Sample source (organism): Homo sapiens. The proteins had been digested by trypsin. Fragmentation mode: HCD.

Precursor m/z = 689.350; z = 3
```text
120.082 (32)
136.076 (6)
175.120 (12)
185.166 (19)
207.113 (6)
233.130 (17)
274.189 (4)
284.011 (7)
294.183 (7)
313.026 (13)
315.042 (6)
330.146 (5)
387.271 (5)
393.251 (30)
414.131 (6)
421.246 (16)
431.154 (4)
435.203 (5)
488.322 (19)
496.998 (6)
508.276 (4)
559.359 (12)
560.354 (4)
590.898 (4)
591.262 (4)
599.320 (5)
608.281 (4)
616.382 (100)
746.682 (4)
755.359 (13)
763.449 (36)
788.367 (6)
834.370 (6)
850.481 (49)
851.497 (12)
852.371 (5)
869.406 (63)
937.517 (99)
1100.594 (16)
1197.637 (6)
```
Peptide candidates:
1. EPLVSDNNPYSSFGATLVR: very high
Modified residues: none
Chemical formula: C91H140N24O31
Theoretical neutral mass: 2065.0116 Da
Protein match: Melanoregulin (MREG, Q8N565)
Protein positions: 28-46
Precursor neutral mass: 2065.028 Da
Order not shown by the fragments: E1-N7, P9-Y10
Matched peaks: 175.120 -> y1, 274.189 -> y2, 387.271 -> y3, 488.322 -> y4, 559.359 -> y5, 616.382 -> y6, 763.449 -> y7, 850.481 -> y8, 937.517 -> y9, 1197.637 -> y11, 599.320 -> y11++, 755.359 -> b7, 869.406 -> b8, 421.246 -> b4-H2O, 508.276 -> b5-H2O, 852.371 -> b8-NH3, 431.154 -> int(SDNN), 120.082 -> imm. F, 136.076 -> imm. Y